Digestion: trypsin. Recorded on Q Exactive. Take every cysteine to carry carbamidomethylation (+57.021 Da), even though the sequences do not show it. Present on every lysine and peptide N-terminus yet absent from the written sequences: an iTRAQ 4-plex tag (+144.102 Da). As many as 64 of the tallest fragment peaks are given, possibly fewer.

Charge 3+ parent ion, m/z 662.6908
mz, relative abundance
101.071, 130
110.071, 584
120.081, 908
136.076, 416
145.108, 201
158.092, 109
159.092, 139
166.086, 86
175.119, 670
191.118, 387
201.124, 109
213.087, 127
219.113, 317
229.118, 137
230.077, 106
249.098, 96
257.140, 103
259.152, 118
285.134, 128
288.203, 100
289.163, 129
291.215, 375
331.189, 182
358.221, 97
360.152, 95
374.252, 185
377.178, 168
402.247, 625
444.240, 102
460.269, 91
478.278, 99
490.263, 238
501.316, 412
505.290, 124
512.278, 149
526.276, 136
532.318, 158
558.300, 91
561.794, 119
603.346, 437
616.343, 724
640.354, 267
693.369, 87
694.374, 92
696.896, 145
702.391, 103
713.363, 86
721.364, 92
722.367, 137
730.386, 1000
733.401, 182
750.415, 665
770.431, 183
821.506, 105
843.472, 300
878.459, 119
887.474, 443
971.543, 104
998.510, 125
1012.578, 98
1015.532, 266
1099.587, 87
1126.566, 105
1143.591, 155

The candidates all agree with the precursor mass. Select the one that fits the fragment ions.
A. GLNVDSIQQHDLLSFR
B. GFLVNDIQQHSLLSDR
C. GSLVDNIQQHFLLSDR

C, that is, GSLVDNIQQHFLLSDR.

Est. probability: 99%
Annotation:
y1: 175.119
y3: 377.178
y4: 490.263
y5: 603.346
y6: 750.415
y7: 887.474
y7++: 444.240
y8: 1015.532
y9: 1143.591
b2: 289.163
b3: 402.247
b4: 501.316
b5: 616.343
b6: 730.386
b7: 843.472
b9: 1099.587
y1-NH3: 158.092
y3-NH3: 360.152
y8-NH3: 998.510
y9-NH3: 1126.566
b6-NH3: 713.363
a3: 374.252
a6: 702.391
int(SL): 201.124
int(DN): 230.077
int(HF-CO): 257.140
int(HF): 285.134
int(QHFL): 526.276
immonium Q: 101.071
immonium H: 110.071
immonium F: 120.081
intact tag: 145.108